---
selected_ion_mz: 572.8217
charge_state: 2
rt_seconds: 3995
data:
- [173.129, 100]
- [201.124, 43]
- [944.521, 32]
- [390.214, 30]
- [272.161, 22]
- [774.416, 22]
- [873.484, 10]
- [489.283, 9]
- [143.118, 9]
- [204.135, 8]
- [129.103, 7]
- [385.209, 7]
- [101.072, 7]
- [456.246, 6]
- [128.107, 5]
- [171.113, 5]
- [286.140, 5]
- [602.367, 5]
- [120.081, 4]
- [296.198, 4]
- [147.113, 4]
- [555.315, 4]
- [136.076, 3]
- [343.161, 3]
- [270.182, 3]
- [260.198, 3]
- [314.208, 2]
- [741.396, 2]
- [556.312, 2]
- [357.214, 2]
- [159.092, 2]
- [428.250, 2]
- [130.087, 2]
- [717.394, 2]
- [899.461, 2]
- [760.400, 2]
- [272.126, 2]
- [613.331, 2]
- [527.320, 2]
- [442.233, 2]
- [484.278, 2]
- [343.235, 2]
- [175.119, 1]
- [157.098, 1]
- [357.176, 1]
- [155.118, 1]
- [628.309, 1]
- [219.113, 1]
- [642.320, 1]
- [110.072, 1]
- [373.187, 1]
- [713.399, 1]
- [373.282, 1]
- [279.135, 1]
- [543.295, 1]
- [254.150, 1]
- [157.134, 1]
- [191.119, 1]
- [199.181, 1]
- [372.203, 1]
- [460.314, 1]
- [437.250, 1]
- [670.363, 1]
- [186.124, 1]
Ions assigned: 147.113 is y1 +K, 204.135 is y2 +G, 390.214 is y3 +W, 489.283 is y4 +V, 602.367 is y5 +I, 717.394 is y6 +D, 774.416 is y7 +G, 873.484 is y8 +V, 437.250 is y8^2, 944.521 is y9 +A, 201.124 is b2 +TV, 272.161 is b3 +A, 428.250 is b5 +VG, 129.103 is y1-H2O, 130.087 is y1-NH3, 186.124 is y2-H2O, 372.203 is y3-H2O, 373.187 is y3-NH3, 254.150 is b3-H2O, 173.129 is a2, 143.118 is VA-CO internal, 157.098 is VG internal, 171.113 is VA internal, 270.182 is VAV internal, 272.126 is VGD internal, 286.140 is GDI internal, 343.161 is AVGD internal, 385.209 is VGDI internal, 159.092 is imm. W
Likeliest peptide: TVAVGDIVWGK
ID confidence: 99%
Not ruled out: none
Modified residues: none
Precursor mass error: +0.0 ppm
Matched intensity: 82%
Protein match: PWWP domain-containing protein 2B (PWWP2B, Q6NUJ5)
Species: Homo sapiens
Neutral mass: 1143.629 Da
Stretches of unproven order: T1-V2

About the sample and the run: Organism of origin: Homo sapiens. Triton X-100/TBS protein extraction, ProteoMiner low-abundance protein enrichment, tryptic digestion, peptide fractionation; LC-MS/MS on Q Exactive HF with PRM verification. The digesting enzyme was trypsin. The method of fragmentation was HCD.